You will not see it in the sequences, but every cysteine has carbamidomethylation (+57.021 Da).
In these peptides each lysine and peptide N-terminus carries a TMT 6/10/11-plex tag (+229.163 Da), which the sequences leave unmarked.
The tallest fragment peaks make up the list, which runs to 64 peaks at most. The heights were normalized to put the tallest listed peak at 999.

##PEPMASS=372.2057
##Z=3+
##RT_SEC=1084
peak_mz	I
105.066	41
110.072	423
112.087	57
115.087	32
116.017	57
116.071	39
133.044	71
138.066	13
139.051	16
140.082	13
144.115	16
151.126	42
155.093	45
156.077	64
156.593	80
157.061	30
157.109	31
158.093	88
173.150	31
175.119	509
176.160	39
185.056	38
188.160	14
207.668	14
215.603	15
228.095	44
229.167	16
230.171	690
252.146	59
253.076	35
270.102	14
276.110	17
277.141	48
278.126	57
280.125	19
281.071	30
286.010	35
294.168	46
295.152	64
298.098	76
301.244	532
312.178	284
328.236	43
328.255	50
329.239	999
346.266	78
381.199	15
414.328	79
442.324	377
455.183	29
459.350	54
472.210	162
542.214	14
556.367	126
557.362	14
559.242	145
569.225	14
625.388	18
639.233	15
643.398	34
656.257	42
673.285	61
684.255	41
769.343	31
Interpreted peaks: 110.072 -> imm. H, 112.087 -> imm. R-NH3, 133.044 -> imm. C(cam), 156.593 -> y2++, 157.109 -> y1-H2O+, 158.093 -> y1-NH3+, 175.119 -> y1+, 228.095 -> y3-NH3++, 230.171 -> cleaved tag, 270.102 -> int(CH-CO), 280.125 -> y4++, 294.168 -> y2-H2O+, 295.152 -> y2-NH3+, 298.098 -> int(CH), 301.244 -> a1+, 312.178 -> y2+, 329.239 -> b1+, 414.328 -> a2+, 442.324 -> b2+, 455.183 -> y3-NH3+, 472.210 -> y3+, 542.214 -> y4-NH3+, 556.367 -> b3+, 559.242 -> y4+, 625.388 -> b4-H2O+, 643.398 -> b4+, 656.257 -> y5-NH3+, 673.285 -> y5+, 769.343 -> y6-NH3+
Match: VINSCHR, probability 0.99
Mods: only the fixed ones | Elemental formula: C43[13C]4H80N15[15N]O13S | Theoretical neutral mass: 1113.5916 Da | Matched intensity: 81% | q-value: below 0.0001 | Protein: T-complex protein 1 subunit epsilon (Cct5, P80316) | Observed mass: 1113.595 Da | Residues the ladder does not order: none

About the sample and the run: Species sampled: Mus musculus. Sample conditions: material: skeletal muscle. The digest was prepared with trypsin. Mass spectrometer used: Q Exactive HF.